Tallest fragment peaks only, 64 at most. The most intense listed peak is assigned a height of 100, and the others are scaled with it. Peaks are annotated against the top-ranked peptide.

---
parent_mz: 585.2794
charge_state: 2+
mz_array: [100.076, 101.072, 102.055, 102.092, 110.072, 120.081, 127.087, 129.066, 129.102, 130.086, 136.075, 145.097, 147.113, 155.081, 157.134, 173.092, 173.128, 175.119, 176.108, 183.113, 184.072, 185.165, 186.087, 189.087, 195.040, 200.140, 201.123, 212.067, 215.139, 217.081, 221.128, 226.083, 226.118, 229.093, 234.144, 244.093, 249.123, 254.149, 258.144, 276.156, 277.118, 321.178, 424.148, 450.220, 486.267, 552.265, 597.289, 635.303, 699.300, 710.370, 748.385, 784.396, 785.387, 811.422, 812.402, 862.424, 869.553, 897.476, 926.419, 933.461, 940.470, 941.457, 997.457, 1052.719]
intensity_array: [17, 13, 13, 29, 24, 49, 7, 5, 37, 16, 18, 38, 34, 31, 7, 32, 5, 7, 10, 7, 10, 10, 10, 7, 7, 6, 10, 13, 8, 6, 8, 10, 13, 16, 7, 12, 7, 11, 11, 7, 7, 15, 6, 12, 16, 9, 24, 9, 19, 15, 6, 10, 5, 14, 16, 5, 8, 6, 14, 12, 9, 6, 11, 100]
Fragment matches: 120.081 F immonium, 145.097 a(2), 129.102 y(1)-H2O, 147.113 y(1), 173.092 b(2), 155.081 b(2)-H2O, 699.300 y(5), 130.086 y(1)-NH3, 926.419 y(7), 102.055 E immonium, 226.118 b(3)-H2O, 933.461 y(8)-CH4SO, 997.457 y(8), 258.144 y(2)-H2O, 552.265 y(4), 635.303 y(5)-CH4SO, 276.156 y(2), 748.385 y(6)-CH4SO, 862.424 y(7)-CH4SO
Likeliest peptide: ATANIM[+15.9949]FEEK (very strong)
Elemental formula: C50H80N12O18S
Theoretical neutral mass: 1168.5434 Da
Error: +0.7 ppm
Matched intensity: 39%
From protein: Receptor expression-enhancing protein 5 (reep5, Q6PBX9)
Protein positions: 177-186
Species: Danio rerio
Observed mass: 1168.544 Da
Order not shown by the fragments: A1-T2, N4-I5, F7-E8
Probably mixed in: NNETLFESSK, charge 2, m/z 584.78; its peaks: 229.093 b(2), 234.144 y(2), 321.178 y(3), 450.220 y(4), 597.289 y(5), 710.370 y(6), 811.422 y(7)

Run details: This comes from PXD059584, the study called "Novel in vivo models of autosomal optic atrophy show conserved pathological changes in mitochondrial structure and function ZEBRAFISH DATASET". Sample origin: Danio rerio. Protease used: trypsin. The peptides were measured on Q Exactive. Fragments with a clear isotope pattern were recalculated as singly charged ions.